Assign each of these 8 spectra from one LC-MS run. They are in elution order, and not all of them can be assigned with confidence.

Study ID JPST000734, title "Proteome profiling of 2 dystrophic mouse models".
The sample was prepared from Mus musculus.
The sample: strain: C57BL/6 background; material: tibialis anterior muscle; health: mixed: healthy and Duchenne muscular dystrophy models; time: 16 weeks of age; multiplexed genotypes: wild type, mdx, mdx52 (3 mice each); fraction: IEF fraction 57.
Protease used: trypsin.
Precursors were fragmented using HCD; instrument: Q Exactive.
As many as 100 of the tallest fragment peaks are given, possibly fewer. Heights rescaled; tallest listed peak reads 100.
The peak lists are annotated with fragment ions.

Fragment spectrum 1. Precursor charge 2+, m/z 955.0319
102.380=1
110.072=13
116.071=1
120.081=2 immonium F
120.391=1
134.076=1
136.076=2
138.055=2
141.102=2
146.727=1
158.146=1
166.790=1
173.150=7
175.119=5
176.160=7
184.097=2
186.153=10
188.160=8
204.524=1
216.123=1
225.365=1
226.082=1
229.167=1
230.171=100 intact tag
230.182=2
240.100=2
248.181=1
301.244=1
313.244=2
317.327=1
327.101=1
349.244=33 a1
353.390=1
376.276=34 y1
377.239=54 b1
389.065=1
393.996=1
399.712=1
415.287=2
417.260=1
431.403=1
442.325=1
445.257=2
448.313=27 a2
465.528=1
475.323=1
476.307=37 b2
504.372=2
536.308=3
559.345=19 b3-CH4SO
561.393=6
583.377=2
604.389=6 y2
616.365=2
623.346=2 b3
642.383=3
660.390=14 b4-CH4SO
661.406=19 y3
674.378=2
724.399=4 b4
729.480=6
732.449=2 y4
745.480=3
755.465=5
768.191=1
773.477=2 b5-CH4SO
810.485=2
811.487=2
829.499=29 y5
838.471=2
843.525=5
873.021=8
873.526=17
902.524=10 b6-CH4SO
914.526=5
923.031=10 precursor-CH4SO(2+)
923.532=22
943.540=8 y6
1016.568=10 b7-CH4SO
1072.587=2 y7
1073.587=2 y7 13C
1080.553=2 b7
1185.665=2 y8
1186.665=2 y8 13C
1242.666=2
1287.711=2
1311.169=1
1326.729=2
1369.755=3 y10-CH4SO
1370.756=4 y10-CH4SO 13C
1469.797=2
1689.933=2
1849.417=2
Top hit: [TMT6plex]-FVM[Oxidation]TIENPAGK[Succinyl]K[TMT6plex]
How sure: 90%
PTMs: a TMT 6/10/11-plex tag on the N-terminus, oxidation on M3, succinylation on K11 and a TMT 6/10/11-plex tag on K12; Bonds covered: 11 of 11; Source protein: Titin (Ttn, A2ASS6); Neutral mass: 1908.049 Da

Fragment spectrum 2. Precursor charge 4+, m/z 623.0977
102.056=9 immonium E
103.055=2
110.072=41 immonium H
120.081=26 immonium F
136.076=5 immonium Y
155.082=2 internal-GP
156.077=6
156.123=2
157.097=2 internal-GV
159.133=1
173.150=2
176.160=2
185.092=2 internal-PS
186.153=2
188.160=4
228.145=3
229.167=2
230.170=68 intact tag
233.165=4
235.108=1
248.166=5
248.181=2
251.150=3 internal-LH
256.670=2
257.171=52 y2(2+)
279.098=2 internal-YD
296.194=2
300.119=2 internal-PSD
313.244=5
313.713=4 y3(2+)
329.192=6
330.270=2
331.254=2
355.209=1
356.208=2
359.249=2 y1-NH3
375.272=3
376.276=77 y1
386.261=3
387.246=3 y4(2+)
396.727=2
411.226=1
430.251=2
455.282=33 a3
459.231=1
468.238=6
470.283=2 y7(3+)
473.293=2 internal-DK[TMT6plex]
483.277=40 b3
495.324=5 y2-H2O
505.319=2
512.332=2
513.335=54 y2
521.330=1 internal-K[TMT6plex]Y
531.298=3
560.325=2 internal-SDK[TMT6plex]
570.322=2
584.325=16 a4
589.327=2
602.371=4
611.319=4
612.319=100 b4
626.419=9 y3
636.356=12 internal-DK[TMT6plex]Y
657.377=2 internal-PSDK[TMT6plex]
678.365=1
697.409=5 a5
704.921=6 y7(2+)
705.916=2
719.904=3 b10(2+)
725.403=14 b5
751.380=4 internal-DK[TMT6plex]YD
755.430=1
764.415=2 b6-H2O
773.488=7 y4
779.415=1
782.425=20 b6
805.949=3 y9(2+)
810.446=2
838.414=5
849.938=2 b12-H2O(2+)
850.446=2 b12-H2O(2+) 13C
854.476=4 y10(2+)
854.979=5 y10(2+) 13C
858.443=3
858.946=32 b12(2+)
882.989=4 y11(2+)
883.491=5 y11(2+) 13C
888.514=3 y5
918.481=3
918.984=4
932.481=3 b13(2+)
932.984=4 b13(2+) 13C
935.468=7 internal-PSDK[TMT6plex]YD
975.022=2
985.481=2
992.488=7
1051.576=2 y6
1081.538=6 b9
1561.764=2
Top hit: [TMT6plex]-D[Dehydrated]GVELGPSDK[TMT6plex]YDFLHK[TMT6plex]
How sure: 85%
PTMs: a TMT 6/10/11-plex tag on the N-terminus, dehydration on D1, a TMT 6/10/11-plex tag on K10 and a TMT 6/10/11-plex tag on K16; Bonds covered: 12 of 15; Source protein: Obscurin (Obscn, A2AAJ9); Neutral mass: 2488.362 Da

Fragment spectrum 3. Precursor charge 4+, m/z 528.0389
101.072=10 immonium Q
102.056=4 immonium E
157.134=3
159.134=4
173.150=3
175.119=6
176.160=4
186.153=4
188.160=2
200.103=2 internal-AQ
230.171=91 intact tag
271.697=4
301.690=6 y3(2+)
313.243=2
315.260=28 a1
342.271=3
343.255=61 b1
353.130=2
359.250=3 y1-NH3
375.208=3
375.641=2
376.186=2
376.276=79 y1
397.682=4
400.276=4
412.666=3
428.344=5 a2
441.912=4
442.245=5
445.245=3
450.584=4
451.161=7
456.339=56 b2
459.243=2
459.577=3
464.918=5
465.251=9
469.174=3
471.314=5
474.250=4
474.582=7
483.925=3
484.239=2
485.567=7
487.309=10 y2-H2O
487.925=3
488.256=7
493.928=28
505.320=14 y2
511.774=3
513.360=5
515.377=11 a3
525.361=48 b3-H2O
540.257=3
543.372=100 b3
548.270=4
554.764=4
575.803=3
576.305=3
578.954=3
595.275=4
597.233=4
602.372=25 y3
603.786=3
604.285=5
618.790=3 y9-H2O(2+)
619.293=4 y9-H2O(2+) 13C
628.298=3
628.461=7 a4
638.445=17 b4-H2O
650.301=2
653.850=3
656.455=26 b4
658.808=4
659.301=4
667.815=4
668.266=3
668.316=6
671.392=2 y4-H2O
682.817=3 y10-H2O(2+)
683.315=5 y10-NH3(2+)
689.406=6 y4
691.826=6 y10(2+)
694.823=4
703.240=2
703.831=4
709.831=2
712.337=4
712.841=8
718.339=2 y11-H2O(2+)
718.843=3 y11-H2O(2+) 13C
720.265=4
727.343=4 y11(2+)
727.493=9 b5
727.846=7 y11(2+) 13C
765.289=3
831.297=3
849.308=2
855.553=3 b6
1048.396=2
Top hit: [TMT6plex]-ILSLAQEQVGNSPEK[TMT6plex] and a calcium ion in place of two protons (+37.947 Da), position not fixed by the fragments
How sure: 90%
Neutral mass: 2108.126 Da

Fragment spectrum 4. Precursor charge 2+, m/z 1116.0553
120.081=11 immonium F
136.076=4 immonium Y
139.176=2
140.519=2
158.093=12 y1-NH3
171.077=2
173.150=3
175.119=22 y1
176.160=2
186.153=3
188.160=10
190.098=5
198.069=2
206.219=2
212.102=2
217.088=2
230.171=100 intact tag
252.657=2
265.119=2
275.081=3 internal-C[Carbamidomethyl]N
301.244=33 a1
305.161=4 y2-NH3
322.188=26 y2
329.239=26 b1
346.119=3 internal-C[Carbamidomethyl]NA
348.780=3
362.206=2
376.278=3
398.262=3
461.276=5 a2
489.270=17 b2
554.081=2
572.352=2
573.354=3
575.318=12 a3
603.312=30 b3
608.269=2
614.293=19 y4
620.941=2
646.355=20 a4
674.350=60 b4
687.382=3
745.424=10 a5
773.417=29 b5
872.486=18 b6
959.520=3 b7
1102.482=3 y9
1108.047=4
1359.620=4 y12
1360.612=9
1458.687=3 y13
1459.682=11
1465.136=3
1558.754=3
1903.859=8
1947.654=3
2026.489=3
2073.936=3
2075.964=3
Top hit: [TMT6plex]-VC[Carbamidomethyl]NAVVSGLSSGQEYQ[Deamidated]FR
How sure: 98%
PTMs: a TMT 6/10/11-plex tag on the N-terminus, carbamidomethylation on C2 and deamidation on Q16; Bonds covered: 11 of 17; Source protein: Titin (Ttn, A2ASS6); Neutral mass: 2230.096 Da

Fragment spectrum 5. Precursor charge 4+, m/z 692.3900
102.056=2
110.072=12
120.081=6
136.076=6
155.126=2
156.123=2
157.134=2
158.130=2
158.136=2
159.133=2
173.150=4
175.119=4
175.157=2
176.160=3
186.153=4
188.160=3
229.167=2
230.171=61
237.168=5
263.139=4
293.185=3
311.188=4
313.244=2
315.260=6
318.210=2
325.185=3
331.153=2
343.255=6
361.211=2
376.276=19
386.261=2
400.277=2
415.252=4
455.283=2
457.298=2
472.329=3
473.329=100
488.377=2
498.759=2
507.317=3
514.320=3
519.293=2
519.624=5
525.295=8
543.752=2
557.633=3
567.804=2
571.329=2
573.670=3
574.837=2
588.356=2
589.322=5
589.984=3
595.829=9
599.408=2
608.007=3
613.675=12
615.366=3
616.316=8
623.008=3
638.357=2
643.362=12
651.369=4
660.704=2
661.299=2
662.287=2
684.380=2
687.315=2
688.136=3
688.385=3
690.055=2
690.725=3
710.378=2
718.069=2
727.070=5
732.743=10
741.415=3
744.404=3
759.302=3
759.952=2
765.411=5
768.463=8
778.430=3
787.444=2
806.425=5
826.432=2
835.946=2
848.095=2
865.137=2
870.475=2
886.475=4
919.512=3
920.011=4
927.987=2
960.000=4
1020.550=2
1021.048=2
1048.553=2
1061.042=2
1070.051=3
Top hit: unassigned
Neutral mass: 2765.531 Da

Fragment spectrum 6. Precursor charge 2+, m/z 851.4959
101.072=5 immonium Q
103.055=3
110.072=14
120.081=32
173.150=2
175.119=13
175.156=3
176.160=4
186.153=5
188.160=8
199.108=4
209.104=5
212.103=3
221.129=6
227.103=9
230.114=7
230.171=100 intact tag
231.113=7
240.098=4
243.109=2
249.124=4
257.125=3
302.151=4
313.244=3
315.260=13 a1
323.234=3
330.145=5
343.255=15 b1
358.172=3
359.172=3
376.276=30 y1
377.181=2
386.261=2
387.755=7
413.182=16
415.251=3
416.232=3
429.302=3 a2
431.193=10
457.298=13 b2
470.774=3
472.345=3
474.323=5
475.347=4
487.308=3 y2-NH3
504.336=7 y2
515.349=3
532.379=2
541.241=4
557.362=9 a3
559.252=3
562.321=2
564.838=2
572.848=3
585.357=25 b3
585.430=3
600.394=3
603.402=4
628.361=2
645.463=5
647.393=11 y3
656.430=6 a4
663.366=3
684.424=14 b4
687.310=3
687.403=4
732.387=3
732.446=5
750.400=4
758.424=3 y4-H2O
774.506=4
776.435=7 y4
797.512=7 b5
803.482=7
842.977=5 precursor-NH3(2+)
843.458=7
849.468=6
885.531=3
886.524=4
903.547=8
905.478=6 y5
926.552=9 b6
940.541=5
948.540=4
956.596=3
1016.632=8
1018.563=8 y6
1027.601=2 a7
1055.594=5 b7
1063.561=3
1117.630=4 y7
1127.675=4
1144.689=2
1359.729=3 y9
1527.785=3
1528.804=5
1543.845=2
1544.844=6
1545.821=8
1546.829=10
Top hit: [TMT6plex]-LNQVLEEE[Methyl]QK[TMT6plex]
How sure: 90%
PTMs: a TMT 6/10/11-plex tag on the N-terminus, methylation on E8 and a TMT 6/10/11-plex tag on K10; Bonds covered: 9 of 9; Source protein: Ubiquinone biosynthesis protein COQ9, mitochondrial (Coq9, Q8K1Z0); Neutral mass: 1700.977 Da

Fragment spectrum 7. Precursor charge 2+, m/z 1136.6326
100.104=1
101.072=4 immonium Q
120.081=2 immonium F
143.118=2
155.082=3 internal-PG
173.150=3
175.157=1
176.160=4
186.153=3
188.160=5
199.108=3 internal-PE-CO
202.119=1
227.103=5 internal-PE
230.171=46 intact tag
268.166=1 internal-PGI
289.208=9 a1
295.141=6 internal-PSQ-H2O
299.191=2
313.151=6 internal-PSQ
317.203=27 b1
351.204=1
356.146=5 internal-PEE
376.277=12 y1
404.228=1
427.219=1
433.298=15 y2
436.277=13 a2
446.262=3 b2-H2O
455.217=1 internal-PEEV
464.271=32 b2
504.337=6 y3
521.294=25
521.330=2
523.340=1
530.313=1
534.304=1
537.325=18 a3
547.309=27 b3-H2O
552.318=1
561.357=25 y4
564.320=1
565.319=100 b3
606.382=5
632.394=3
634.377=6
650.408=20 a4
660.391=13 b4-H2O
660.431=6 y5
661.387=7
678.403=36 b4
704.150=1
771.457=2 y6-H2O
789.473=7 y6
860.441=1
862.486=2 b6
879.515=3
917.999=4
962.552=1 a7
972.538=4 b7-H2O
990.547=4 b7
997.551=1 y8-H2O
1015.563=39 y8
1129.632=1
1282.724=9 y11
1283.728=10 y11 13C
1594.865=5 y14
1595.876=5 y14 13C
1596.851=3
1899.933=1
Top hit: [TMT6plex]-SFTIPSQPGIPEEVGAGK[TMT6plex]
How sure: 99%
PTMs: a TMT 6/10/11-plex tag on the N-terminus and a TMT 6/10/11-plex tag on K18; Bonds covered: 13 of 17; Source protein: Titin (Ttn, A2ASS6); Neutral mass: 2271.251 Da; Termini: one end was not made by the enzyme

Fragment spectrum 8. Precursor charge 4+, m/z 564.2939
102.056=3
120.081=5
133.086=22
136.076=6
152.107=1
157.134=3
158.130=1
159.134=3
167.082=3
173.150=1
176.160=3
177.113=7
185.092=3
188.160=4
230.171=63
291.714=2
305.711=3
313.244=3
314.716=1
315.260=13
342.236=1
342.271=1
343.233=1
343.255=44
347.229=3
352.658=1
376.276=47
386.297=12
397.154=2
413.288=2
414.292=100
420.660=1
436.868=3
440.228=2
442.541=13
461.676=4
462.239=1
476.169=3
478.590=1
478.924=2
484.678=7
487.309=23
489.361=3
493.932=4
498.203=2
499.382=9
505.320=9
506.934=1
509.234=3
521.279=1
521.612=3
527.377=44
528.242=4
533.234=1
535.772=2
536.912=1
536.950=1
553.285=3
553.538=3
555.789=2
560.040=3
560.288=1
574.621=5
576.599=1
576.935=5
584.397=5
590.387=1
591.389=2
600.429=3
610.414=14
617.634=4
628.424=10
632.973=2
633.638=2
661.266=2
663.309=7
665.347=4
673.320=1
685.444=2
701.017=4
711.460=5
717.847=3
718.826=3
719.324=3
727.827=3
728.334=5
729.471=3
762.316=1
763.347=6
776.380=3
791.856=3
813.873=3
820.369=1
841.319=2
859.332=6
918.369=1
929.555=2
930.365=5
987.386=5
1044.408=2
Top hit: not identified
Neutral mass: 2253.146 Da